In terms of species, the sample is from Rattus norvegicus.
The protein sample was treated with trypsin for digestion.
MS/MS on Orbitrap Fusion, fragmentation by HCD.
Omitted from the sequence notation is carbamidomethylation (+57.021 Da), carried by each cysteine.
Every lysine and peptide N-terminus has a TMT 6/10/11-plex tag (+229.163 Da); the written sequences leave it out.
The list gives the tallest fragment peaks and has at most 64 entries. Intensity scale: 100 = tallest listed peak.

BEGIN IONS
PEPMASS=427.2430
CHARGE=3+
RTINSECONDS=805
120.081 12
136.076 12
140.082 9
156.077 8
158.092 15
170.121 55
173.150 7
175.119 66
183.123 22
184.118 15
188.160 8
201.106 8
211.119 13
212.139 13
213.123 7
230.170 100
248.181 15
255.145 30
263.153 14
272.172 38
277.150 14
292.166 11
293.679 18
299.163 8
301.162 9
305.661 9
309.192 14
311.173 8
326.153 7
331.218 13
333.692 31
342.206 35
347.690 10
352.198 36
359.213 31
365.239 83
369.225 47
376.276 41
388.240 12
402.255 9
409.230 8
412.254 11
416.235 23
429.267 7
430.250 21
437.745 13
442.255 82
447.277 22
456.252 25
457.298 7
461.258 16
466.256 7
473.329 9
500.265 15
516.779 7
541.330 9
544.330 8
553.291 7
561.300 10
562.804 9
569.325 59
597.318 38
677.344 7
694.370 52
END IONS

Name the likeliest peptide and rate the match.
EARPPMPPR
Confidence in the match: 0.99

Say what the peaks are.
* 230.170 = whole tag
* 175.119 = y1
* 569.325 = b3-NH3
* 694.370 = y6
* 369.225 = y3
* 272.172 = y2
* 597.318 = y5
* 352.198 = y3-NH3
* 342.206 = b4++
* 333.692 = b4-NH3++
* 359.213 = b1
* 255.145 = y2-NH3
* 456.252 = b6++
* 430.250 = b2
* 293.679 = b3++
* 461.258 = y8++
* 500.265 = y4
* 158.092 = y1-NH3
* 331.218 = a1
* 347.690 = y6++
* 402.255 = a2
* 299.163 = y5++
* 677.344 = y6-NH3
* 326.153 = internal PPM

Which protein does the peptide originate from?
Ribosomal protein S6 kinase delta-1 (Rps6kc1, A0A0G2KB60), residues 431 to 439.

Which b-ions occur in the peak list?
b1, b2, b3, b4 and b6.

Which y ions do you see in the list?
y1, y2, y3, y4, y5, y6 and y8.

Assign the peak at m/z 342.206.
m/z 342.206 represents b4++, namely the first 4 residues (EARP), charge 2+.